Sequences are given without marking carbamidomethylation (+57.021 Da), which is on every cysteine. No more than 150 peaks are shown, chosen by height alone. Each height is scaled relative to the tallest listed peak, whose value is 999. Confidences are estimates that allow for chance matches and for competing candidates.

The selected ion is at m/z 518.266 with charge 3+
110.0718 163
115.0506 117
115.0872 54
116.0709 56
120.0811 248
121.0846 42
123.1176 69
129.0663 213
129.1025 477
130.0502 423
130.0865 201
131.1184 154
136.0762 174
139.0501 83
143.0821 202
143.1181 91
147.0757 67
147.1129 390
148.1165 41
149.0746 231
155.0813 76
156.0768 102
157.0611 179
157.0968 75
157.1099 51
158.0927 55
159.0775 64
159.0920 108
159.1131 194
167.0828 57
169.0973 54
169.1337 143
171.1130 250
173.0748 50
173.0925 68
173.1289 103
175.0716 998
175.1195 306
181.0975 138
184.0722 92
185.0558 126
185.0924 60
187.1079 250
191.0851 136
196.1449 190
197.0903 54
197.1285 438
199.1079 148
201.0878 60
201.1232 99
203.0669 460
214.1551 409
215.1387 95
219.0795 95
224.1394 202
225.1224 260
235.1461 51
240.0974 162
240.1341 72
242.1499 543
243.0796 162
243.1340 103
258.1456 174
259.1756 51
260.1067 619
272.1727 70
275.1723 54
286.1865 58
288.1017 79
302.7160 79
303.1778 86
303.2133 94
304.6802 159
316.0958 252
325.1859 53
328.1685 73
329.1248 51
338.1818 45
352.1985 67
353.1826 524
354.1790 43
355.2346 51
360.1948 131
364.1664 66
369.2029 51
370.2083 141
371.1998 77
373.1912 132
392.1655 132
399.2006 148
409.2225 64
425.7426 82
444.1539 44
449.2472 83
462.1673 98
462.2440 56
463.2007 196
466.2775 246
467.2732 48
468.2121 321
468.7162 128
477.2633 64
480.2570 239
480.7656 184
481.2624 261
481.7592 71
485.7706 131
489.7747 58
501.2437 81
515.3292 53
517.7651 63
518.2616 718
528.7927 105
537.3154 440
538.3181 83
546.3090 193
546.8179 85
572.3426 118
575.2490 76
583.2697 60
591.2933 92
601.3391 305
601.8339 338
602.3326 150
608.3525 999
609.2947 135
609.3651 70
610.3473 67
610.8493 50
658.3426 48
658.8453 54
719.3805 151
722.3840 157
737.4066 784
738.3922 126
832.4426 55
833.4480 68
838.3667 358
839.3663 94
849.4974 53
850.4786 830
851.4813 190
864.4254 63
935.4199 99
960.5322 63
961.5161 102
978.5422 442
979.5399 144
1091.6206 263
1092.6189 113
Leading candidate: DSMQLQLEAAYRK
Match confidence: 99%
Alternatives: nothing close
Chemical formula: C66H109N19O22S
Intensity explained: 54%
Protein's organism: Caenorhabditis elegans
Measured neutral mass: 1551.776 Da
Order not fixed by the main ion series: none
Matched peaks: 115.0872 = int(AA-CO), 129.1025 = y1-H2O, 130.0865 = y1-NH3, 136.0762 = imm. Y, 143.0821 = int(AA), 147.1129 = y1, 148.1165 = y1 iso1, 173.0925 = int(EA-CO), 175.0716 = a2, 185.0558 = b2-H2O, 191.0851 = int(SM-CO), 201.0878 = int(EA), 203.0669 = b2, 214.1551 = int(QL-CO), 215.1387 = int(LE-CO), 219.0795 = int(SM), 225.1224 = int(LE-H2O), 242.1499 = int(QL), 243.1340 = int(LE), 260.1067 = int(MQ), 286.1865 = y2-NH3, 303.2133 = y2, 304.6802 = y5(2+), 316.0958 = b3-H2O, 355.2346 = int(LQL), 360.1948 = y6-H2O(2+), 369.2029 = y6(2+), 370.2083 = int(QLQ), 373.1912 = int(MQL), 425.7426 = y7(2+), 444.1539 = b4-H2O, 449.2472 = y3-NH3, 462.1673 = b4, 462.2440 = int(AAYR), 466.2775 = y3, 480.7656 = y8-H2O(2+), 481.2624 = y8-NH3(2+), 481.7592 = y8-NH3(2+) iso1, 489.7747 = y8(2+), 518.2616 = precursor(3+), 537.3154 = y4, 538.3181 = y4 iso1, 546.3090 = y9(2+), 575.2490 = b5, 601.3391 = y10-H2O(2+), 601.8339 = y10-NH3(2+), 602.3326 = y10-NH3(2+) iso1, 608.3525 = y5, 610.3473 = y10(2+), 610.8493 = y10(2+) iso1, 719.3805 = y12(2+), 833.4480 = y7-NH3, 850.4786 = y7, 851.4813 = y7 iso1, 960.5322 = y8-H2O, 961.5161 = y8-NH3, 978.5422 = y8, 979.5399 = y8 iso1, 1091.6206 = y9, 1092.6189 = y9 iso1

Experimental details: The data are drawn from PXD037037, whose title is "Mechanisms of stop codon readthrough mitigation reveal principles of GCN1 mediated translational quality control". Species in the dataset: Caenorhabditis elegans and Homo sapiens. Enzymatic digestion was performed using trypsin. Precursors were fragmented using HCD; instrument: Q Exactive HF.